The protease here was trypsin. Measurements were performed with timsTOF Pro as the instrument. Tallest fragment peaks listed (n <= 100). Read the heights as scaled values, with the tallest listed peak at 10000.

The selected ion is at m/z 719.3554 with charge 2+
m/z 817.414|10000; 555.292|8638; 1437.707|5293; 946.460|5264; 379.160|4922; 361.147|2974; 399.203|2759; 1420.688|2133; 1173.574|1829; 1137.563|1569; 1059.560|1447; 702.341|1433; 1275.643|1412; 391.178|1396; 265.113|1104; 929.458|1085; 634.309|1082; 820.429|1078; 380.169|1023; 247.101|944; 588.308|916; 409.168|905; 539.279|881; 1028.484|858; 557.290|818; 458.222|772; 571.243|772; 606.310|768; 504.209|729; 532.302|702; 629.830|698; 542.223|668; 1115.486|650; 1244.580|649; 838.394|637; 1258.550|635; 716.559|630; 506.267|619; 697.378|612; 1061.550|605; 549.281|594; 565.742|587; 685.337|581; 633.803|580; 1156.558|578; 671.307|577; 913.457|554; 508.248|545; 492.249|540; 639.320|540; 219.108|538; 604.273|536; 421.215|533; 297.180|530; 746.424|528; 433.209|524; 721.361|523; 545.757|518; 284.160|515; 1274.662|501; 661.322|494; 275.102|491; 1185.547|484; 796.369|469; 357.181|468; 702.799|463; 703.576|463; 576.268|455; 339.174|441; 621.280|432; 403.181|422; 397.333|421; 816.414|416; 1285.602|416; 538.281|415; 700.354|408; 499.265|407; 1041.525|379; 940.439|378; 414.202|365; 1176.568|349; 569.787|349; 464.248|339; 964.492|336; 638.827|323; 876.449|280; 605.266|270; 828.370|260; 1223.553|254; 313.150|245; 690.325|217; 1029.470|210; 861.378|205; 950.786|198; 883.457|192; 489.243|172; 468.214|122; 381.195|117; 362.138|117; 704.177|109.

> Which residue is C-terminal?
The residue is lysine (K).

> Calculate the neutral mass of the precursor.
From (m/z − 1.00728) × 2 we get 1436.696 Da.

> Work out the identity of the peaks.
399.20 [y3], 555.29 [y5], 817.41 [y7], 946.46 [y8], 1059.56 [y9], 1173.57 [y10], 1274.66 [y11], 265.11 [b2], 379.16 [b3], 492.25 [b4], 621.28 [b5], 940.44 [b8], 1176.57 [b10], 381.20 [y3-H2O], 700.35 [y6-H2O], 1041.53 [y9-H2O], 1156.56 [y10-NH3], 361.15 [b3-H2O], 362.14 [b3-NH3], 604.27 [b5-NH3], 702.34 [b6-H2O], 464.25 [a4], 1437.71 [parent], 458.22 [internal TNLE]

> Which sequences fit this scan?
YTNLEVYGVHDK - 0.99

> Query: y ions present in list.
y3, y5, y7, y8, y9, y10 and y11.